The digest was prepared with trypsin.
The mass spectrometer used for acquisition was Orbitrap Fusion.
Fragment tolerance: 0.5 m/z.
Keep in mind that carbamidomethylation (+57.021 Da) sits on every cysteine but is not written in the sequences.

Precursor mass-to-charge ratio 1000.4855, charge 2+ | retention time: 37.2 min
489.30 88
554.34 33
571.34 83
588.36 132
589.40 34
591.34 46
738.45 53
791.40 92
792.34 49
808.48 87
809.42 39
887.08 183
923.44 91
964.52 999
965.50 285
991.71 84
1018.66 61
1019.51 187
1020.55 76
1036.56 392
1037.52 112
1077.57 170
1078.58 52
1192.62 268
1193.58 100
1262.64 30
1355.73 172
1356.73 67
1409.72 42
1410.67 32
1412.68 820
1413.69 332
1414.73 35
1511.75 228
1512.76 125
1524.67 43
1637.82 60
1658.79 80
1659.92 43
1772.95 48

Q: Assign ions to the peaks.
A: 591.34 -> y5 | 738.45 -> y6 | 964.52 -> y8 | 1077.57 -> y9 | 1192.62 -> y10 | 1355.73 -> y11 | 1412.68 -> y12 | 1511.75 -> y13 | 1658.79 -> y14 | 1772.95 -> y15 | 887.08 -> y15++ | 489.30 -> b4 | 588.36 -> b5 | 808.48 -> b7 | 923.44 -> b8 | 1036.56 -> b9 | 1262.64 -> b11 | 1409.72 -> b12 | 1524.67 -> b13 | 1637.82 -> b14 | 571.34 -> b5-NH3 | 791.40 -> b7-NH3 | 1018.66 -> b9-H2O | 1019.51 -> b9-NH3 | 991.71 -> prec-H2O++ | 589.40 -> b5 isotope | 792.34 -> b7-NH3 isotope | 809.42 -> b7 isotope | 965.50 -> y8 isotope | 1020.55 -> b9-NH3 isotope | 1037.52 -> b9 isotope | 1078.58 -> y9 isotope | 1193.58 -> y10 isotope | 1356.73 -> y11 isotope | 1410.67 -> b12 isotope | 1413.69 -> y12 isotope | 1512.76 -> y13 isotope | 1659.92 -> y14 isotope

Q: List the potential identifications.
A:
- NINFVGYDIPEFDITDK (confidence 99%)

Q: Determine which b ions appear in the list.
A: b4, b5, b7, b8, b9, b11, b12, b13 and b14.

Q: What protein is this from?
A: dTDP-4-dehydrorhamnose reductase (B2M23_07215, A0AAC9QTI0), residues 24 to 40; the same sequence is also encoded elsewhere (other genes: 1).

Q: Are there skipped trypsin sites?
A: No site was missed.